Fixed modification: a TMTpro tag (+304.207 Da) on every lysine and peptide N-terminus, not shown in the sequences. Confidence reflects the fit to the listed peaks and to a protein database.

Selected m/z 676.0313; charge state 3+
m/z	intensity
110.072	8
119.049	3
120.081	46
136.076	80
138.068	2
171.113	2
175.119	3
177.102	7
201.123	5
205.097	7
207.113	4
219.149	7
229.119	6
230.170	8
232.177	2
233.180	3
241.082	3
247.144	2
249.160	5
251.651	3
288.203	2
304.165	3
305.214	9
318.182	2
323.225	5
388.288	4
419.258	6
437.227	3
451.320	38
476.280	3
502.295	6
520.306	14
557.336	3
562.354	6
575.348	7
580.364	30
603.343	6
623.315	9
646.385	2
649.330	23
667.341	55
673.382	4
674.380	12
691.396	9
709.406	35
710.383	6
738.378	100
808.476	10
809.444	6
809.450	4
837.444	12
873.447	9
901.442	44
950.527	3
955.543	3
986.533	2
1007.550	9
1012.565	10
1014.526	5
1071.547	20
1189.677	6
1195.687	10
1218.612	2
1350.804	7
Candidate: NTM[+15.9949]AYIGFVEEK (confident, 99%)
Modified residues: oxidation on M3 | Formula: C79[13C]14H146N16[15N]4O27S | Backbone bonds with an ion: 11 of 11 | Source protein: PDZ and LIM domain protein 5 (PDLIM5, Q96HC4) | Position in protein: 451-462
Fragment ions:
immonium F 120.081
immonium Y 136.076
int(IG) 171.113
int(GF-CO) 177.102
int(VE-CO) 201.123
int(GF) 205.097
int(FV-CO) 219.149
int(VE) 229.119
int(FV) 247.144
int(GFV) 304.165
cleaved tag 305.214
int(IGF) 318.182
b(1) 419.258
y(1) 451.320
b(2)-H2O 502.295
b(2) 520.306
y(2)-H2O 562.354
y(2) 580.364
b(3)-CH4SO 603.343
b(3)-H2O 649.330
b(3) 667.341
b(4)-CH4SO 674.380
y(3)-H2O 691.396
y(3) 709.406
a(4) 710.383
b(4) 738.378
y(4) 808.476
b(5)-CH4SO 837.444
a(5) 873.447
b(5) 901.442
b(6)-CH4SO 950.527
y(5) 955.543
a(6) 986.533
b(7)-CH4SO 1007.550
y(6) 1012.565
b(6) 1014.526
b(7) 1071.547
b(8) 1218.612

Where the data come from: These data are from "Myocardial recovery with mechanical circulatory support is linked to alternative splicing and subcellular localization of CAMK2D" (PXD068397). Source species: Homo sapiens. Enzyme used for proteolysis: trypsin. The instrument used was Q Exactive HF-X. Fragment peaks have been charge-reduced to 1+ wherever their charge could be determined.